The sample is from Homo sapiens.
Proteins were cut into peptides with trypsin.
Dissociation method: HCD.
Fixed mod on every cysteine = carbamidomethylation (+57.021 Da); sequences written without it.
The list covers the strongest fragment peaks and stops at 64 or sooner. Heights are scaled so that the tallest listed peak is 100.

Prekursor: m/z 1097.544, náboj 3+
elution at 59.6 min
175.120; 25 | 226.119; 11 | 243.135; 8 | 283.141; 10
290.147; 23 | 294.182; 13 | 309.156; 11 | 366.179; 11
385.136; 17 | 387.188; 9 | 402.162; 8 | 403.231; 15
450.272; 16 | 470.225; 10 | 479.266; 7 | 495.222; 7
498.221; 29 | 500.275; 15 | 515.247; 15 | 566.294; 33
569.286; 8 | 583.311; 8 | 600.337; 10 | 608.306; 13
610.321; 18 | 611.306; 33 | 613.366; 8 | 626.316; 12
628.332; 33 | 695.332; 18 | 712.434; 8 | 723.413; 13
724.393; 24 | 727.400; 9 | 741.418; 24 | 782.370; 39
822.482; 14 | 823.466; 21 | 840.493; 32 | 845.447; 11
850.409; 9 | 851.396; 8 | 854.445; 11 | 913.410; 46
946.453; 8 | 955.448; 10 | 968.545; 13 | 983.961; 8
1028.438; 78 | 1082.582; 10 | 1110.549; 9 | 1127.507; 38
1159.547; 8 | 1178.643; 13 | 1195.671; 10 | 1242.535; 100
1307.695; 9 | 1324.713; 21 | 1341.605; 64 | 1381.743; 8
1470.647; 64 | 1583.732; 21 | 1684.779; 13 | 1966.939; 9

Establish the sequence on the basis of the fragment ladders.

The 3+ precursor at m/z 1097.544 corresponds to a neutral mass of 3289.610 Da.

Reading from the C-terminal end, the y series starts at water plus a proton (19.018):
y1 175.120: +156.102 = R
y2 290.147: +115.027 = D
y3 403.231: +113.084 = L/I
y4 566.294: +163.063 = Y
y5 695.332: +129.038 = E
y6 782.370: +87.038 = S
y7 913.410: +131.040 = M
y8 1028.438: +115.028 = D
y9 1127.507: +99.069 = V
y10 1242.535: +115.028 = D
y11 1341.605: +99.070 = V
y12 1470.647: +129.042 = E
y13 1583.732: +113.085 = L/I
y14 1684.779: +101.047 = T
Delta mass, final y ion to intact peptide (MH+): 1605.84 = a stretch of undetermined residues

The b ladder begins at 1.007 (a proton) and is read from the N-terminus:
b? 402.162: +401.155 = a stretch of undetermined residues
b? 515.247: +113.085 = L/I
b? 628.332: +113.085 = L/I
b? 741.418: +113.086 = L/I
b? 840.493: +99.075 = V
b? 968.545: +128.052 = Q
b? 1082.582: +114.037 = N
b? 1195.671: +113.089 = L/I
b? 1324.713: +129.042 = E
b? 1381.743: +57.030 = G

Between the cleavages of b 1381.743 and y 1684.779, by the precursor mass: 225.10 = a gap, perhaps P + Q

Sequence with mass gaps: <401.155>LLLVQNLEG<225.10>TLEVDVDMSEYLDR. Leu and Ile weigh the same, so both are written L.

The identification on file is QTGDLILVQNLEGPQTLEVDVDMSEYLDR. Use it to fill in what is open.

QTGD accounts for the 401.155 gap (calc. 401.155).
PQ accounts for the 225.10 gap (calc. 225.111).
The whole peptide comes to 3289.602 Da, against 3289.610 measured.

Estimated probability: 99%
What each peak is: y1 175.120, int. PQ 226.119, int. LE 243.135, int. GPQ 283.141, y2 290.147, b4-NH3 385.136, int. TGDL 387.188, b4 402.162, y3 403.231, b5-NH3 498.221, b5 515.247, y4 566.294, a6 600.337, b6-H2O 610.321, b6-NH3 611.306, b6 628.332, y5 695.332, b7-NH3 724.393, b7 741.418, y6 782.370, b8-H2O 822.482, b8-NH3 823.466, b8 840.493, y7 913.410, y16^2 955.448, b9 968.545, y17^2 983.961, y8 1028.438, b10 1082.582, y9 1127.507, b11-NH3 1178.643, b11 1195.671, y10 1242.535, b12-NH3 1307.695, b12 1324.713, y11 1341.605, b13 1381.743, y12 1470.647, y13 1583.732, y14 1684.779